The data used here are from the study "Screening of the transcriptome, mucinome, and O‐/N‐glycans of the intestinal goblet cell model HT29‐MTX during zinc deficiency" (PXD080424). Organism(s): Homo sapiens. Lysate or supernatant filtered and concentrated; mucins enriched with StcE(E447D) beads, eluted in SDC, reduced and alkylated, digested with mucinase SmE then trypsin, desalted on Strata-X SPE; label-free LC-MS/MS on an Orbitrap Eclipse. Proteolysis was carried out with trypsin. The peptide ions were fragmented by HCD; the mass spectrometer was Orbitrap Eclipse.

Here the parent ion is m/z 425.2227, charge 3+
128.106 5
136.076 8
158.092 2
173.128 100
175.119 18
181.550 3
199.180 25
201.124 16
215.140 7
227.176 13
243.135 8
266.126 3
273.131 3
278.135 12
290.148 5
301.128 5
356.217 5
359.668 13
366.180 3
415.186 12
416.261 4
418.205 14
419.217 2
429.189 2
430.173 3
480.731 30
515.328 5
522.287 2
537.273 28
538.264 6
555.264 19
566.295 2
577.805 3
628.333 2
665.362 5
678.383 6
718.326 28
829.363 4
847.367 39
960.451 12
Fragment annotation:
y(1)	175.119
y(2)	290.148
y(3)	418.205
y(4)	555.264
y(4)²⁺	278.135
y(5)	718.326
y(5)²⁺	359.668
y(6)	847.367
y(7)	960.451
y(7)²⁺	480.731
y(8)²⁺	537.273
b(2)	201.124
y(1)-NH3	158.092
y(6)-H2O	829.363
y(6)-H2O²⁺	415.186
a(2)	173.128
parent-H2O³⁺	419.217
internal II-CO	199.180
internal LE-CO	215.140
internal II	227.176
internal LE	243.135
internal HQ	266.126
internal YH	301.128
internal ILE	356.217
internal YHQ	429.189
internal EYH	430.173
imm. Y	136.076
What it could be:
1. SIILEYHQDR | near certain
Modifications: none; Molecular formula: C56H88N16O18; Precursor error: +0.0 ppm; Bonds covered: 8 of 9; Source protein: Mucin-5AC (MUC5AC, P98088); Residues: 4978-4987; Species: Homo sapiens